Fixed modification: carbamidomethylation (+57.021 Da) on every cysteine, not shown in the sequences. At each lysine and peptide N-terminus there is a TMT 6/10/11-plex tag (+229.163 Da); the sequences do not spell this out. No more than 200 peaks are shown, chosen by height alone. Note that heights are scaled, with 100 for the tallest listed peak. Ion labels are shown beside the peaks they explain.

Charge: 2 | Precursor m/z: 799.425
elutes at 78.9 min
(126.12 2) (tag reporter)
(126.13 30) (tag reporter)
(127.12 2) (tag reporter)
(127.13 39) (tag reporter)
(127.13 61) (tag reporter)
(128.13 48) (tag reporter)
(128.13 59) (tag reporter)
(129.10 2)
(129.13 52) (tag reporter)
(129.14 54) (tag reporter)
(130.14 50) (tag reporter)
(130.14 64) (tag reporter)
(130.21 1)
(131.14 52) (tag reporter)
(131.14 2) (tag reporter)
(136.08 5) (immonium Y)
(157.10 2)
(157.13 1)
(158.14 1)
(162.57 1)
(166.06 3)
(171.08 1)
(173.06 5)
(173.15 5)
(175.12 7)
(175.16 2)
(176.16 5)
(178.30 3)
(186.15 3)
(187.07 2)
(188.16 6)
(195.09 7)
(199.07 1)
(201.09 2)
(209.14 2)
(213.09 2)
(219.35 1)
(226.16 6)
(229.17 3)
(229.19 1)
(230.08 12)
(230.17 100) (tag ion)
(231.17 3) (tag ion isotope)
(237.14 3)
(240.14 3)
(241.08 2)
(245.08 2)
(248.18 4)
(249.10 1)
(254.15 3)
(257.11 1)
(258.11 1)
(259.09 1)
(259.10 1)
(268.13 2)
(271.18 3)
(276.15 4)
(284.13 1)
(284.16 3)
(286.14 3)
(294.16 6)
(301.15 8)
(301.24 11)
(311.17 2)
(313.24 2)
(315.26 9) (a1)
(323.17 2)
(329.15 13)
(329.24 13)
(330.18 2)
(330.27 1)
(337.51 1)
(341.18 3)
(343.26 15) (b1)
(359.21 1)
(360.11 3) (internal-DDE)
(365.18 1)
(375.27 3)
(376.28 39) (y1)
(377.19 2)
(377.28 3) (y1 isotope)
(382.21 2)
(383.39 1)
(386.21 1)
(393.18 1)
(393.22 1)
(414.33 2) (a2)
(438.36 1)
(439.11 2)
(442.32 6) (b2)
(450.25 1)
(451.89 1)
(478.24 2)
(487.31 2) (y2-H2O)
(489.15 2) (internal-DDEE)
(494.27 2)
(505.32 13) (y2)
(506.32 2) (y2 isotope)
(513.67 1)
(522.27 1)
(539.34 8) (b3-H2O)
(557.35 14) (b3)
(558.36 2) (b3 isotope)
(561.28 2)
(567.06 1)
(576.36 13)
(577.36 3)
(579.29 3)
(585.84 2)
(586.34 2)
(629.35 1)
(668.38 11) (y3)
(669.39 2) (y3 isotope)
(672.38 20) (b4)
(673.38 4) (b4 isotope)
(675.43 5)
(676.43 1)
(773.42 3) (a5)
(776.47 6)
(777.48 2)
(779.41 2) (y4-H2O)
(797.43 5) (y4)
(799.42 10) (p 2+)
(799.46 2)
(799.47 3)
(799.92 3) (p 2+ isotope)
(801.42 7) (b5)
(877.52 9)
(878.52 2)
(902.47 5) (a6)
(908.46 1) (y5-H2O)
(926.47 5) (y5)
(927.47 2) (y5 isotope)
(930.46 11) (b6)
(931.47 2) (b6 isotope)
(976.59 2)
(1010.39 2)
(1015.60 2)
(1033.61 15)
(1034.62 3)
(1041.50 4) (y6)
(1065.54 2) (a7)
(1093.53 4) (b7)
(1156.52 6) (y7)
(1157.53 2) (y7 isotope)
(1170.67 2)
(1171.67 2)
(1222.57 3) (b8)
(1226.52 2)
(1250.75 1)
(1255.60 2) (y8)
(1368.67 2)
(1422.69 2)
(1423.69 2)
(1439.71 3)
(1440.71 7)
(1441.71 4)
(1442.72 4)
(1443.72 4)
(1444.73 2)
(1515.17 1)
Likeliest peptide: IVDDEEYEK
Estimated probability: 0.80
Close rivals: VIDDEEYEK - 0.15
More than one sequence is compatible with the scan.
Neutral mass: 1596.835 Da

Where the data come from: The sample was taken from Mus musculus. Conditions of this sample: material: spinal cord, Triton X-100 insoluble fraction; extract: 0.5% Triton X-100 insoluble fraction. Digestion of the proteins employed trypsin. MS/MS acquired on Orbitrap Fusion Lumos.